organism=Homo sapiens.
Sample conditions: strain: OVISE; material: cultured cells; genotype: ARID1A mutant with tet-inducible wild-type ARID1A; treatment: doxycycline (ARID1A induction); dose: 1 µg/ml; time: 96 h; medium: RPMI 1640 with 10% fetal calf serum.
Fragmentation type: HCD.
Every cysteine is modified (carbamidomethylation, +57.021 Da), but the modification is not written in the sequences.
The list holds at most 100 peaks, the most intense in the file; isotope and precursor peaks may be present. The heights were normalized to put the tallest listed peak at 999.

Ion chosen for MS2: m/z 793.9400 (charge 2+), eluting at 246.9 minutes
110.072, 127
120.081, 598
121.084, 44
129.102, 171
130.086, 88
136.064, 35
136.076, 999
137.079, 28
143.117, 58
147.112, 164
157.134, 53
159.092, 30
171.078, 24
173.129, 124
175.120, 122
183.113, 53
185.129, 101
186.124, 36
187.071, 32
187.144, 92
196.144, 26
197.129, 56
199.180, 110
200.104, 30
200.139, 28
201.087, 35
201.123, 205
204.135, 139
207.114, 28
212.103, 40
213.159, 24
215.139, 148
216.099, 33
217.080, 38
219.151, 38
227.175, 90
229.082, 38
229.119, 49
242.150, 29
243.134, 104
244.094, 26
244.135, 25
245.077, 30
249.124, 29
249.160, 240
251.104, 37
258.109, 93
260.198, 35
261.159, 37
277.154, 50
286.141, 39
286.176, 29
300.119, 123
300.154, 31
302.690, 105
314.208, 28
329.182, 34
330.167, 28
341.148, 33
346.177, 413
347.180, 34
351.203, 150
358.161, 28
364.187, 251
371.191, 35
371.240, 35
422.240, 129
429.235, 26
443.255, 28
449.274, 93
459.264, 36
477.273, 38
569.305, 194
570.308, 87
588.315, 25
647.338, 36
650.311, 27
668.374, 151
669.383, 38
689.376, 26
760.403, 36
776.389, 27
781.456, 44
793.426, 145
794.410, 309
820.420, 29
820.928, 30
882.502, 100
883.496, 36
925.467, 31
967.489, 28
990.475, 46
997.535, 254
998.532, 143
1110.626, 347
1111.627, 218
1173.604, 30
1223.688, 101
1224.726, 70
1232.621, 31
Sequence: LSYILDTLVFAFGK 99%
Monoisotopic mass: 1585.8756 Da | Precursor mass error: -6.4 ppm | Explained intensity: 70% | Source protein: Transportin-2 (TNPO2, O14787) | Position in protein: 516-529 | Taxon: Homo sapiens
Matched peaks:
imm. Y: 136.076
imm. F: 120.081
b3-H2O: 346.177
y10: 1110.626
y9: 997.535
b3: 364.187
int. YI-CO: 249.160
y10 M+1: 1111.627
b2: 201.123
y5: 569.305
y1-H2O: 129.102
y1: 147.112
y6: 668.374
y3: 351.203
int. TL: 215.139
y9 M+1: 998.532
y2: 204.135
y4: 422.240
a2: 173.129
int. IL-CO: 199.180
y11: 1223.688
y8: 882.502
a4: 449.274
int. TL-CO: 187.144
int. IL: 227.175
y1-NH3: 130.086
y5 M+1: 570.308
int. TL-H2O: 197.129
b2-H2O: 183.113
int. YI: 277.154
int. LD: 229.119
imm. F M+1: 121.084
y7: 781.456
int. DT: 217.080
b4: 477.273
y6 M+1: 669.383
int. SY: 251.104
y2-H2O: 186.124
b4-H2O: 459.264
b3-H2O M+1: 347.180
int. TLV: 314.208
imm. Y M+1: 137.079
int. LDT: 330.167
int. DTLV: 429.235
int. LV: 213.159